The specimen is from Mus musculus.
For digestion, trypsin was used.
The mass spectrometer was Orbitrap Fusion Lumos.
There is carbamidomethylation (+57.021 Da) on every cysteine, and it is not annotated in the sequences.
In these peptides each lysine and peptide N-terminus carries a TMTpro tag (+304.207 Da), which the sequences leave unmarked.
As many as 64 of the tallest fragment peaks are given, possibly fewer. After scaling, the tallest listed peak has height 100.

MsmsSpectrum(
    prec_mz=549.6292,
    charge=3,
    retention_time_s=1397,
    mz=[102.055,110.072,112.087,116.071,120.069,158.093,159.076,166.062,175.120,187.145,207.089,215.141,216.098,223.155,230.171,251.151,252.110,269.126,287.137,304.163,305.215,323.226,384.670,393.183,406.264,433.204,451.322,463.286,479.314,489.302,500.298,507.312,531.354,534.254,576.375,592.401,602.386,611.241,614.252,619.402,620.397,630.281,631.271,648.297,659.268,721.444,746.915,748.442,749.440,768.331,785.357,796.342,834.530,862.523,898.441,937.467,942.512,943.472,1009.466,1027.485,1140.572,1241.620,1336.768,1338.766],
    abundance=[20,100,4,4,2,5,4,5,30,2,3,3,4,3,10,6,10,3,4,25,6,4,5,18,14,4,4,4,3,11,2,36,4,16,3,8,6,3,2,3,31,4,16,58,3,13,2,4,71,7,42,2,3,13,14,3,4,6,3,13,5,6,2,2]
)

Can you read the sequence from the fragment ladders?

With m/z 549.6292 and charge 3+, the precursor has a neutral mass of 1645.866 Da.

y series, reading in from the C-terminus, initial value water plus a proton (19.018):
y1 175.120: +156.102 = R
y2 304.163: +129.043 = E
y3 433.204: +129.041 = E
y4 534.254: +101.050 = T
y5 648.297: +114.043 = N
y6 785.357: +137.060 = H
y7 898.441: +113.084 = L/I
y8 1027.485: +129.044 = E
y9 1140.572: +113.087 = L/I
y10 1241.620: +101.048 = T
From the last y ion up to MH+: 405.25 = T with the terminal +304.21

b series from the N-terminal end, starting value H+ (1.007):
b1 406.264: +405.257 = T with the terminal +304.21
b2 507.312: +101.048 = T
b3 620.397: +113.085 = L/I
b4 749.440: +129.043 = E
b5 862.523: +113.083 = L/I

The peptide comes out as TTLEIHNTEER, calculated mass 1645.860 Da. Note that the steps do not separate L from I.

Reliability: 99%
Peak labels: 175.120 y_1 +R | 304.163 y_2 +E | 433.204 y_3 +E | 534.254 y_4 +T | 648.297 y_5 +N | 785.357 y_6 +H | 393.183 y_6^2 | 898.441 y_7 +I | 1027.485 y_8 +E | 1140.572 y_9 +L | 1241.620 y_10 +T | 406.264 b_1 +T | 507.312 b_2 +T | 620.397 b_3 +L | 749.440 b_4 +E | 862.523 b_5 +I | 500.298 b_6^2 +H | 158.093 y_1-NH3 | 287.137 y_2-NH3 | 630.281 y_5-H2O | 631.271 y_5-NH3 | 768.331 y_6-NH3 | 384.670 y_6-NH3^2 | 1009.466 y_8-H2O | 489.302 b_2-H2O | 602.386 b_3-H2O | 479.314 a_2 | 592.401 a_3 | 721.444 a_4 | 834.530 a_5 | 187.145 TL-CO internal | 215.141 TL internal | 216.098 NT internal | 223.155 IH-CO internal | 251.151 IH internal | 252.110 HN internal | 102.055 imm E | 110.072 imm H | 112.087 imm R-NH3 | 305.215 cleaved tag